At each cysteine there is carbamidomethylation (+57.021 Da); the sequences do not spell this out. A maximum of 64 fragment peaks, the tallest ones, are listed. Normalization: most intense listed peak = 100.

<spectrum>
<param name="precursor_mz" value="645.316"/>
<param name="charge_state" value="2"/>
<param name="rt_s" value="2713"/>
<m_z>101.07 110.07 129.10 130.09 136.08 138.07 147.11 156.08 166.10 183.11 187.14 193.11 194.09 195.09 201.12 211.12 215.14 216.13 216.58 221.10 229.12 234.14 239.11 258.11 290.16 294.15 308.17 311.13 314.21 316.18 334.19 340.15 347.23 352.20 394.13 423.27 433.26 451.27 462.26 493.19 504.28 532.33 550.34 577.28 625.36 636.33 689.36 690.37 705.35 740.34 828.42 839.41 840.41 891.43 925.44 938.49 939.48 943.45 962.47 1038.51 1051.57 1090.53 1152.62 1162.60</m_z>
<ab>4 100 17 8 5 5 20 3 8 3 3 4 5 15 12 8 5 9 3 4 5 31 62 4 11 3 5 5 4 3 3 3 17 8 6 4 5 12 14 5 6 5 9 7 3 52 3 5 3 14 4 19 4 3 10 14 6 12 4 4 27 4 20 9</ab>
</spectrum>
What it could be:
1. QAQAYYNIYR | 70%
2. NEREAIETAEK | 10%
Peaks accounted for, taking the likeliest candidate: y3 at 451.27, y6 at 891.43, y7 at 962.47, y8 at 1090.53, y3-H2O at 433.26, b3-NH3 at 311.13, a1 at 101.07, imm(Y) at 136.08
Probable second peptide in the scan: HTLVVYDDLSK, 2+, precursor 645.34. Ions: y1 at 147.11, y2 at 234.14, b2 at 239.11, y3 at 347.23, b3 at 352.20, y4 at 462.26, b5 at 550.34, y5 at 577.28, y6 at 740.34, y7 at 839.41, y8 at 938.49, b8 at 943.45, y9 at 1051.57, y10 at 1152.62

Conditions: Sample source (organism): Ectocarpus siliculosus. Proteins were cut into peptides with trypsin. Tandem mass spectra were obtained on Q Exactive HF-X by means of HCD fragmentation.